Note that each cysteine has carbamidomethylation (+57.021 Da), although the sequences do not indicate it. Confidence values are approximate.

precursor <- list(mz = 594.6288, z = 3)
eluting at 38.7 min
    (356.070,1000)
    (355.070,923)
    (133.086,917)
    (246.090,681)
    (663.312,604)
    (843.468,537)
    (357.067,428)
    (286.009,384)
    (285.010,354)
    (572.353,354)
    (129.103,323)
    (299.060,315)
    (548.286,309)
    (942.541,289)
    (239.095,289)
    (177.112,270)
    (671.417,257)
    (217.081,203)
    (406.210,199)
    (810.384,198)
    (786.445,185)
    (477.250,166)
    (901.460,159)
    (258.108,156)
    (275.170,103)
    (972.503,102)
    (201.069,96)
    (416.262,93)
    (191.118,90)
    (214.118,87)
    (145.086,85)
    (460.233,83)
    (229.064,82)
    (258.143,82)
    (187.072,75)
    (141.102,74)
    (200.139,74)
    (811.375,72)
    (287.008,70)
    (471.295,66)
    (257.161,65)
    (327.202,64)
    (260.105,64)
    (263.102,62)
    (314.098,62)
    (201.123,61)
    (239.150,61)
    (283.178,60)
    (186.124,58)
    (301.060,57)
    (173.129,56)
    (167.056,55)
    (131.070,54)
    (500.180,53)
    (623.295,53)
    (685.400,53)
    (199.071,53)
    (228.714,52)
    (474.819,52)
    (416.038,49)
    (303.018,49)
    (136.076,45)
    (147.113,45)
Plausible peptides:
#1 AKGLTVDTDAFDAAMQK - firm
Chemical formula: C76H124N20O27S
Bonds covered: 13 of 16
Protein match: Alanine--tRNA ligase (alaS, Q9A5C1)
Location: 408-424
Residues the ladder does not order: A1-K2, L4-T5, V6-D7
Annotation:
663.312: y6
129.103: y1-H2O
548.286: y5
177.112: b4-NH3++
406.210: y3
810.384: y7
786.445: b8
477.250: y4
901.460: b9
258.108: int DAA
275.170: y2
972.503: b10
258.143: y2-NH3
200.139: b2
471.295: b5
257.161: b3
239.150: b3-H2O
685.400: b7
147.113: y1

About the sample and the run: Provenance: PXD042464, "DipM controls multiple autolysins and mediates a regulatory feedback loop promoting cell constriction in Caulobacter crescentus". The biological material was derived from Caulobacter vibrioides. The sample: strain: NA1000 derivative; material: cells; extract: anti-FLAG co-immunoprecipitation after formaldehyde crosslinking. Protein digestion was performed with trypsin. MS2 spectra: HCD, acquired on Q Exactive Plus.